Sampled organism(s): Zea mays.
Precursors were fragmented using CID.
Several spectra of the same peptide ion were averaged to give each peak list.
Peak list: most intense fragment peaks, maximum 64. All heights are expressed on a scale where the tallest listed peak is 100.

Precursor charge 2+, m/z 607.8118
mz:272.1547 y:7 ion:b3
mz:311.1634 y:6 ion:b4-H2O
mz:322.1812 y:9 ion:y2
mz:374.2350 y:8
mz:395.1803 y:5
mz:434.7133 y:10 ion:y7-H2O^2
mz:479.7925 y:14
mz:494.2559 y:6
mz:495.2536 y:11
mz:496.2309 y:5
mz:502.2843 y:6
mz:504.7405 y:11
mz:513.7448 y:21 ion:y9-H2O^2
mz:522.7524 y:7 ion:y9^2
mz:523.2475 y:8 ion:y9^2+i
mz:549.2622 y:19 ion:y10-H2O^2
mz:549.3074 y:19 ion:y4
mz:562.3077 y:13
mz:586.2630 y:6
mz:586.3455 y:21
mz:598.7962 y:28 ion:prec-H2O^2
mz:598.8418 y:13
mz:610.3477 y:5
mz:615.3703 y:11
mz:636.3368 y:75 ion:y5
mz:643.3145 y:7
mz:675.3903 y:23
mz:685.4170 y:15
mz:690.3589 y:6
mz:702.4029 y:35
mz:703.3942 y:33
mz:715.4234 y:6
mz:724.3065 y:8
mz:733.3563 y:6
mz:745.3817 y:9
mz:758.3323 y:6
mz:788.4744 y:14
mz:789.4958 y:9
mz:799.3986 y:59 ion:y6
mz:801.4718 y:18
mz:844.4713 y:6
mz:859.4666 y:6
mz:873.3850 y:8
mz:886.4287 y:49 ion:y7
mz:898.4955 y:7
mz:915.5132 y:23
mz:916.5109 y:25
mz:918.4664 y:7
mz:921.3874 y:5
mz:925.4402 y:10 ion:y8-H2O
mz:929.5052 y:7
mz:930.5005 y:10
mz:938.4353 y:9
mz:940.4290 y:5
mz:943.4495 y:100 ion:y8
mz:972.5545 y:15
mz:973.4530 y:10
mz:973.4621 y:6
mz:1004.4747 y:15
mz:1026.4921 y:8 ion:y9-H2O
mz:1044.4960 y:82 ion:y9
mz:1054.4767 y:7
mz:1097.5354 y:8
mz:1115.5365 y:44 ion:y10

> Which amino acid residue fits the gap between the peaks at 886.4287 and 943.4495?
For a gap of 57.0208, the match is glycine (G), with residue mass 57.0215.

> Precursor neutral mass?
1213.609 Da, obtained as 2 × (m/z − 1.00728).

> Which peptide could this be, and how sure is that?
VATGSYSNIFR (99%)